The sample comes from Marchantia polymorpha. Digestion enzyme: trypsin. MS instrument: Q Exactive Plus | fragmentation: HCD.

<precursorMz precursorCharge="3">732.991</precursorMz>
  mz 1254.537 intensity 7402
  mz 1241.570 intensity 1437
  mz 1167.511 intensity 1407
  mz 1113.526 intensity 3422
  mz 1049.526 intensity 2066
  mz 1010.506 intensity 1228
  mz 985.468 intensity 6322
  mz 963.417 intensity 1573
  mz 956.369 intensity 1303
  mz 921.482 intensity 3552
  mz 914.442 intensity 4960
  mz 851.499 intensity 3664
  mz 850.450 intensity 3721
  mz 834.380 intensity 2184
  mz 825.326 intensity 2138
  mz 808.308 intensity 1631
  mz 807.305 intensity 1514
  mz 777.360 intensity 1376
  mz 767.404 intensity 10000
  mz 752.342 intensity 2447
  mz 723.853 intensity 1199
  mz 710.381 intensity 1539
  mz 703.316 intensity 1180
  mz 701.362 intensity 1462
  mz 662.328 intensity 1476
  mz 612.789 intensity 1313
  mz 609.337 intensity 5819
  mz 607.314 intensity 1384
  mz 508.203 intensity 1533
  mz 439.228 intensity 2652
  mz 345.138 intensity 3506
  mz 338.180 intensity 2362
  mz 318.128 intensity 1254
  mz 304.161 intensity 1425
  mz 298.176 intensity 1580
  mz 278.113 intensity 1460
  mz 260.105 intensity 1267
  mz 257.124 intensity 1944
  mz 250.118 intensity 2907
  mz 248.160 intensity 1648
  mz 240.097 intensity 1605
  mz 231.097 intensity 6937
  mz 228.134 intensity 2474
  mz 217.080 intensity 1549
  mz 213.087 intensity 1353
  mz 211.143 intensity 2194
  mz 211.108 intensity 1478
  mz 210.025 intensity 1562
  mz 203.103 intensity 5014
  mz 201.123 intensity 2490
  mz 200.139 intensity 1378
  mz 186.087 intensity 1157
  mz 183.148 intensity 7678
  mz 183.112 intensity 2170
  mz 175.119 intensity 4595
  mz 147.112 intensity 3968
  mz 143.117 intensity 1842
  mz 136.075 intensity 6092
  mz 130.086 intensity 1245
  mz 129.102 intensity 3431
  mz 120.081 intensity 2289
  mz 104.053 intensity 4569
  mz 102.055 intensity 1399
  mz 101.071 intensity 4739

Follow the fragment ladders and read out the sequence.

Charge 3+ and m/z 732.991 put the neutral mass of the precursor at 2195.951 Da.

The y ions, taken from the C-terminus, build up from water plus a proton (19.018):
y1 175.119: +156.101 = R
y2 338.180: +163.061 = Y
y3 439.228: +101.048 = T
y5 609.337: +170.109 = a mass that would fit A + V, or G + L/I
y6 710.381: +101.044 = T
y7 767.404: +57.023 = G
y8 914.442: +147.038 = M(+15.99)
y9 985.468: +71.026 = A
y10 1113.526: +128.058 = Q
y11 1241.570: +128.044 = Q
Delta (MH+ - last y): 955.39 = a gap (residues unknown)

b-ion ladder, read starting at the N-terminus, from a single proton (1.007):
b2 231.097: +230.090 = a mass that would fit E + T, or M + V
b3 345.138: +114.041 = N
b4 508.203: +163.065 = Y
b(n) 825.326: +317.123 = a mass that would fit M + W
b(n) 956.369: +131.043 = M

Combined: {230.090}NY{317.123}MQQAM[Oxidation]GT{170.109}TYR. These steps give only the mass of each gap.

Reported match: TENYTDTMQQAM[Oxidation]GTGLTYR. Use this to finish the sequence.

The gap of 230.090 is TE, calculated 230.090.
The gap of 317.123 is TDT, calculated 317.122.
The gap of 170.109 is GL, calculated 170.106.
Total: 2195.946 Da calculated, 2195.951 Da from the precursor.

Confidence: 0.99
Fragment annotation:
y1	175.119
y2	338.180
y3	439.228
y5	609.337
y6	710.381
y7	767.404
y8	914.442
y9	985.468
y10	1113.526
y11	1241.570
b2	231.097
b3	345.138
b4	508.203
b7	825.326
b8	956.369
y9-CH4SO	921.482
y11-NH3^2	612.789
b2-H2O	213.087
b7-H2O	807.305
b7-NH3	808.308
a2	203.103
int TD	217.080
int NY-CO	250.118
int QQ	257.124
int MQ	260.105
int NY	278.113
int TDT	318.128
imm(Q)	101.071
imm(E)	102.055
imm(M)	104.053
imm(Y)	136.075